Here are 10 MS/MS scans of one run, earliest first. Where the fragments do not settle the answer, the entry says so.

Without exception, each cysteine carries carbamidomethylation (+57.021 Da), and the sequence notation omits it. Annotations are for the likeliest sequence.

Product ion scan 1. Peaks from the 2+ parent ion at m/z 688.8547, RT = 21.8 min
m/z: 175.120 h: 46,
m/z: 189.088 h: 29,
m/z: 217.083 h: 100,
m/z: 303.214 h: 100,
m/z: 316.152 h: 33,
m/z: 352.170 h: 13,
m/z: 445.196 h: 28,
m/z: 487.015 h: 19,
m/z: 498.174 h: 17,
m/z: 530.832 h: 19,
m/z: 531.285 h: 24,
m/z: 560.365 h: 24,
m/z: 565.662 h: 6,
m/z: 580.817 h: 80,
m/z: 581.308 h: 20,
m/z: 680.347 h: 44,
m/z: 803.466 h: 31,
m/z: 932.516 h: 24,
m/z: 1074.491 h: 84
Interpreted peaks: no assignments
Proposed peptide: none found

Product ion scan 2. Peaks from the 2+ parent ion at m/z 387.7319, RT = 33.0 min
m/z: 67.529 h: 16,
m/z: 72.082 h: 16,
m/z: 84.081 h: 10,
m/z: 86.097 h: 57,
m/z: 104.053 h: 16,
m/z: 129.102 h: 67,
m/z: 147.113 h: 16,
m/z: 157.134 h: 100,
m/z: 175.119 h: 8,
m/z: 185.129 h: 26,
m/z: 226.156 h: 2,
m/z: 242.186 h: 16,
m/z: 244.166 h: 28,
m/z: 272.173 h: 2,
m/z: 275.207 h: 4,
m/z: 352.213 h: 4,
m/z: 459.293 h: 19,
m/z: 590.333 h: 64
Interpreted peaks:
| m/z | ion |
|---|---|
| 84.081 | imm. K-17 |
| 86.097 | imm. L/I |
| 104.053 | imm. M |
| 129.102 | y1-18 |
| 147.113 | y1 |
| 157.134 | a2 |
| 185.129 | b2 |
| 226.156 | y2-18 |
| 244.166 | y2 |
| 352.213 | y6(2+) |
| 459.293 | y4 |
| 590.333 | y5 |
Proposed peptide: ALMSKPK 0.95
Mods: none | Elemental formula: C34H63N9O9S | Monoisotopic mass: 773.4469 Da | Organism: Pseudomonas putida

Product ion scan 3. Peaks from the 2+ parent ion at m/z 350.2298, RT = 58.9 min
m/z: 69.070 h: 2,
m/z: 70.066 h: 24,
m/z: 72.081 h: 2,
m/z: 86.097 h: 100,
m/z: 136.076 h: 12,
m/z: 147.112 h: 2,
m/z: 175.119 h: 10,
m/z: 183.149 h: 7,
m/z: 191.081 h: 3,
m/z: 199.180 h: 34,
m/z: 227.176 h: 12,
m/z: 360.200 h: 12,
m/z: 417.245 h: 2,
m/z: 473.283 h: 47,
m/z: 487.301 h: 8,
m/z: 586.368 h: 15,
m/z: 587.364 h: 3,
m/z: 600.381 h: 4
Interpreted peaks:
| m/z | ion |
|---|---|
| 86.097 | imm. L/I |
| 175.119 | y1 |
| 199.180 | a2 |
| 227.176 | b2 |
| 360.200 | y4 |
| 473.283 | y5 |
| 586.368 | y6 |
Proposed peptide: LILGGAR 0.75; LLGLGAR 0.05
Different peptides fit this precursor.

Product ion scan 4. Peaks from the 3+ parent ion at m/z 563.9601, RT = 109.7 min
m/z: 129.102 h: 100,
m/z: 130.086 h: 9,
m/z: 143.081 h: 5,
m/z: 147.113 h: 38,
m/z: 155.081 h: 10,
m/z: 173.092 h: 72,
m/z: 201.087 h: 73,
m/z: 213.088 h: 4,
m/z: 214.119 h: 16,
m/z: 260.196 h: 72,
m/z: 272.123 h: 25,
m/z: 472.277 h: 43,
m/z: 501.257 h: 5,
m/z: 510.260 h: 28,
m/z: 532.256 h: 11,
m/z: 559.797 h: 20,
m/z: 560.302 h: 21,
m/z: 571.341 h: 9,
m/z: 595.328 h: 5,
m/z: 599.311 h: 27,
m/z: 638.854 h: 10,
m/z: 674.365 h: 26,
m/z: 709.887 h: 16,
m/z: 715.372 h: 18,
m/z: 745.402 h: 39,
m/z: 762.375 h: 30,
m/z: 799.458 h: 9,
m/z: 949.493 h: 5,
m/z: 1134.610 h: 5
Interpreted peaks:
| m/z | ion |
|---|---|
| 129.102 | y1-18 |
| 130.086 | y1-17 |
| 143.081 | internal-AA |
| 147.113 | y1 |
| 173.092 | a2 |
| 201.087 | b2 |
| 214.119 | internal-AAA |
| 272.123 | b3 |
| 560.302 | y5 |
| 638.854 | y12(2+) |
| 674.365 | y13(2+) |
| 709.887 | y14(2+) |
| 745.402 | y15(2+) |
| 949.493 | y8 |
| 1134.610 | y10 |
Proposed peptide: AEAAAAAGKEFLVENAK 0.90
Mods: none | Elemental formula: C74H120N20O25 | Monoisotopic mass: 1688.8733 Da | Organism: Pseudomonas putida
Probably mixed in: ALREEYKEVVPDLK, charge 3, m/z 563.64; its peaks: y2 260.196, y4 472.277, y5 571.341, b5 599.311, b6 762.375, y7 799.458

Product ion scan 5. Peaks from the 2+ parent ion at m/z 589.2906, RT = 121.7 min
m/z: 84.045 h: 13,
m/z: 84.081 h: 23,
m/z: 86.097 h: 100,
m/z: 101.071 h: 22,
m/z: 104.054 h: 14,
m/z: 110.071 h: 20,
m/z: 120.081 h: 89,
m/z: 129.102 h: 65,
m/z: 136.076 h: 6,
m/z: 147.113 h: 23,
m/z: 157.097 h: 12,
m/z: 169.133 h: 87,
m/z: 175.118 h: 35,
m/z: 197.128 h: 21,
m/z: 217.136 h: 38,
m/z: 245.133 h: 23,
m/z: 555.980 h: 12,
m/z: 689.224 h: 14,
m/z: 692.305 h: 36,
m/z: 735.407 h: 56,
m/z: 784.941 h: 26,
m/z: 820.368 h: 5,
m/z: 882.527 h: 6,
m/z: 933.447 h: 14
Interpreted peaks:
| m/z | ion |
|---|---|
| 84.045 | imm. E-18 |
| 86.097 | imm. L/I |
| 101.071 | imm. Q |
| 104.054 | imm. M |
| 175.118 | y1 |
| 217.136 | a2 |
| 245.133 | b2 |
| 692.305 | y6 |
| 820.368 | y7 |
| 933.447 | y8 |
Proposed peptide: LMLQAMDEAR 0.75

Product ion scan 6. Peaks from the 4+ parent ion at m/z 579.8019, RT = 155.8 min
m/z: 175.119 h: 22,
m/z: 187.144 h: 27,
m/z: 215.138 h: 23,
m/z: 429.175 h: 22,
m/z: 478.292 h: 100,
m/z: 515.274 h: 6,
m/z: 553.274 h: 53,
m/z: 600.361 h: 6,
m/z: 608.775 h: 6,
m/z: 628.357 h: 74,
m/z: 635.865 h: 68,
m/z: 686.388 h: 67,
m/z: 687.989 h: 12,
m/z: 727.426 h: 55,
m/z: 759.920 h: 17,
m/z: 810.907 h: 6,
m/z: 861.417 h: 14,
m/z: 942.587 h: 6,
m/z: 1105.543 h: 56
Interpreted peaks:
| m/z | ion |
|---|---|
| 175.119 | y1 |
| 515.274 | b4 |
| 553.274 | y9(2+) |
| 600.361 | a5 |
| 628.357 | b5 |
| 727.426 | b6 |
| 861.417 | y7 |
| 1105.543 | y9 |
Proposed peptide: FRPNLVVQGAEPFAEDGWKR 0.90
Mods: none | Elemental formula: C106H158N30O29 | Monoisotopic mass: 2315.1811 Da | Organism: Pseudomonas putida

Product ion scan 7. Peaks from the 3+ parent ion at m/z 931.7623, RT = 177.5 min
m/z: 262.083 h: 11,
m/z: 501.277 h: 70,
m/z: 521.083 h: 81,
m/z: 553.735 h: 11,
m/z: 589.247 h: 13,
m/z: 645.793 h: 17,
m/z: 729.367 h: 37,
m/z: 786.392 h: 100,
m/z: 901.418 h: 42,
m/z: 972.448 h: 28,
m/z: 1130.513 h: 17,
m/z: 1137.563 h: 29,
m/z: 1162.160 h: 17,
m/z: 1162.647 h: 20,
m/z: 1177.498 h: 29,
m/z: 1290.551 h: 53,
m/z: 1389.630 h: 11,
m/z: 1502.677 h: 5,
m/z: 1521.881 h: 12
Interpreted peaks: no assignments
Proposed peptide: no peptide assigned
Some peaks fit a peptide that may have been co-isolated: NM(ox)ITGAAQMDGAILVCSAADGPMPQTR, charge 3, m/z 931.43; its peaks: b2 262.083, y4 501.277, y6 729.367, y7 786.392, y8 901.418, b12 1177.498, y12 1290.551, y13 1389.630

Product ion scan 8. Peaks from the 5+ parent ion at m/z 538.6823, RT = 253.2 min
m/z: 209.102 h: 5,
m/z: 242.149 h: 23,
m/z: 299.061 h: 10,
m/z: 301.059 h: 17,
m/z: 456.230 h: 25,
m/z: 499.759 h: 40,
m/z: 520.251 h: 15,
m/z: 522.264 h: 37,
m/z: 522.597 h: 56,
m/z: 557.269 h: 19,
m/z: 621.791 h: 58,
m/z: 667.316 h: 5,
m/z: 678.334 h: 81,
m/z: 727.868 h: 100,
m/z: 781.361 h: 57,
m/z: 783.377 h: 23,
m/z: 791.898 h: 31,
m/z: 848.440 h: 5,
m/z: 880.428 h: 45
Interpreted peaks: no assignments
Proposed peptide: none found

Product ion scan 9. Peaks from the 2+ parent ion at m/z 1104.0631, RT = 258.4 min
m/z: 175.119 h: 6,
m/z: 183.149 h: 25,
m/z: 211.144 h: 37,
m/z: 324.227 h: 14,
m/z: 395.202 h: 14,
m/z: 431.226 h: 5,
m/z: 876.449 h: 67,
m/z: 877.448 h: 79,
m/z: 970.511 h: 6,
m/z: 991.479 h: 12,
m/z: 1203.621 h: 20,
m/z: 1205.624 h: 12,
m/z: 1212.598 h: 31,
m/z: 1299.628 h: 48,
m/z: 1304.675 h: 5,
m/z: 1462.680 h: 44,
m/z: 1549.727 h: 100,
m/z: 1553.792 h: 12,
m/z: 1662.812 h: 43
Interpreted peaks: no assignments
Proposed peptide: no peptide assigned

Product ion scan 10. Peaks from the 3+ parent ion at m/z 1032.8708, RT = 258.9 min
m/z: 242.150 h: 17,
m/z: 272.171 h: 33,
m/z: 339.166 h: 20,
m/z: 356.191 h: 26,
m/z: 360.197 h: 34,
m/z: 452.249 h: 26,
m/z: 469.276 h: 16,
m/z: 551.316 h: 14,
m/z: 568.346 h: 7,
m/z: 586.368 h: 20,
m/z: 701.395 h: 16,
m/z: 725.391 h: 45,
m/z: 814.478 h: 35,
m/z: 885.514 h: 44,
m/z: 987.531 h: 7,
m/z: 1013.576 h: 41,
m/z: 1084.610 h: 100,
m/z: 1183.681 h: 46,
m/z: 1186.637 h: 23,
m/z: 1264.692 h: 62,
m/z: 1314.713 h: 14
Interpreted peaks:
| m/z | ion |
|---|---|
| 452.249 | b5-17 |
| 469.276 | b5 |
| 725.391 | y6 |
Proposed peptide: LVNAAGEVTEYHYEAGQLTLLVHPDKTK 0.60; GQAPALNFEDVLLAGLASDGGLYVPENLPR 0.15
Different peptides fit this precursor.

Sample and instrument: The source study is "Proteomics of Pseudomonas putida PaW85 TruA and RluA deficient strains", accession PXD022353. Origin (species): Pseudomonas putida KT2440. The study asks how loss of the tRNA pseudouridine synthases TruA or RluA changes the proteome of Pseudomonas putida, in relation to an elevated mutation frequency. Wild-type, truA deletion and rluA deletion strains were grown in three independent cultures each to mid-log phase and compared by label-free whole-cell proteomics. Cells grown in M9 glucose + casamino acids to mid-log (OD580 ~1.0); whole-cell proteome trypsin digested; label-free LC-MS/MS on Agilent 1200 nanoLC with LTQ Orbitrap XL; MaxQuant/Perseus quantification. Sample details: strain: PaW85 (KT2440 isogenic); material: whole cells; genotype: truA deletion; medium: M9 glucose + casamino acids; time: mid-log phase. Proteolytic enzyme: trypsin. Source instrument: LTQ Orbitrap XL.